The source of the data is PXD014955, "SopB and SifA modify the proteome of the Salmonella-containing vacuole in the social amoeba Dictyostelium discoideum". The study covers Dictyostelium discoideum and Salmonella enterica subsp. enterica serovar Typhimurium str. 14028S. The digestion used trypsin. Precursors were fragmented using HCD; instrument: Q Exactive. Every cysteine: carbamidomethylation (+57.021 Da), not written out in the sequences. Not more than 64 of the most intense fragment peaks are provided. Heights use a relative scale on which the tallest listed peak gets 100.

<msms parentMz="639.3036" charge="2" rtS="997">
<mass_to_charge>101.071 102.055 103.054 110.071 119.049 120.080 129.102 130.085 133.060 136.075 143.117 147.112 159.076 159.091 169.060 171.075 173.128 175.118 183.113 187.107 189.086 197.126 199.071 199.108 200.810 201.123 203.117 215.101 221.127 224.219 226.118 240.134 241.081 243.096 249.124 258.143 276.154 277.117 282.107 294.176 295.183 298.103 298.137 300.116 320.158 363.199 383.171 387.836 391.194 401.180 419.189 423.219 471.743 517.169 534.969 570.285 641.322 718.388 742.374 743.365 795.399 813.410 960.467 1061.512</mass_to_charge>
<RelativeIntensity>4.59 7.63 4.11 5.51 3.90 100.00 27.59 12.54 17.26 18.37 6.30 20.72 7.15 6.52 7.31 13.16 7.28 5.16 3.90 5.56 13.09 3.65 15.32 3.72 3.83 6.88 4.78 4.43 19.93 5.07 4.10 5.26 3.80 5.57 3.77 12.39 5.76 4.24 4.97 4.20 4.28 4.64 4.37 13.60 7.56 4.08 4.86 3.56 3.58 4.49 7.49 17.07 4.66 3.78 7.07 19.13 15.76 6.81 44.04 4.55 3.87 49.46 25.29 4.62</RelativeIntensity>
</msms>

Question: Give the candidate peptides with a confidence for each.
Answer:
- ESTFATAFFEK 0.99

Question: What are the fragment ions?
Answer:
a1 102.055
immonium F 120.080
y1-18 129.102
y1-17 130.085
y1 147.112
a2 189.086
b2-18 199.071
y2-18 258.143
y2 276.154
FE internal 277.117
b3-18 300.116
TFA internal 320.158
FATA internal 391.194
y3 423.219
y8-18^2+ 471.743
y4 570.285
y5 641.322
y6 742.374
y7-18 795.399
y7 813.410
y8 960.467
y9 1061.512

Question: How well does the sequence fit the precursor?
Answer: Calculated m/z 639.3061 implies an error of -3.8 ppm.

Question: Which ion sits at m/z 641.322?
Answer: The ion y5 accounts for m/z 641.322: the last 5 residues (AFFEK), charge 1+.